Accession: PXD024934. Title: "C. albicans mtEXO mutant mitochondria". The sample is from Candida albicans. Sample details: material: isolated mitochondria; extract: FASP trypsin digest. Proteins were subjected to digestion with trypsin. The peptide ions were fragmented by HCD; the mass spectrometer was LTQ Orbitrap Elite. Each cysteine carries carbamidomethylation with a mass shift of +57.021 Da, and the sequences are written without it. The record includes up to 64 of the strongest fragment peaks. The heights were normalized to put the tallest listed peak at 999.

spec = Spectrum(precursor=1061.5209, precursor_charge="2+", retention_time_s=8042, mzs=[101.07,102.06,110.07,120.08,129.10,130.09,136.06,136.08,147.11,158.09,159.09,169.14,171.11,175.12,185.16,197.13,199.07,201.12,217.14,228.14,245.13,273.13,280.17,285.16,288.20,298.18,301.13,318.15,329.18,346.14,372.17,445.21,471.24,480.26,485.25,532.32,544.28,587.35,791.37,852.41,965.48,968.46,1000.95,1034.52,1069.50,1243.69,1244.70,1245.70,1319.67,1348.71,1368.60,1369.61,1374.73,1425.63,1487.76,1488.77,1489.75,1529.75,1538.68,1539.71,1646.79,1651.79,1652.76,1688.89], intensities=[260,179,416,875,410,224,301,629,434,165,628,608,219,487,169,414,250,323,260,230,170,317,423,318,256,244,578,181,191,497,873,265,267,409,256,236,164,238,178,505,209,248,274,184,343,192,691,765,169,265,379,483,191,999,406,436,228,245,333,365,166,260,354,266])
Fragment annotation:
y1 +R	175.12
y4 +GTF	480.26
y8	968.46
y9 +T	1069.50
y12 +PSD	1368.60
y13 +G	1425.63
y15 +II	1651.79
b2 +WN	301.13
b3 +A	372.17
b4 +V	471.24
y1-NH3	158.09
internal NAV	285.16
E immonium	102.06
F immonium	120.08
W immonium	159.09
Best candidate: WNAVIIGPSDTPFEDGTFR (firm)
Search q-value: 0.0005
Organism: Candida albicans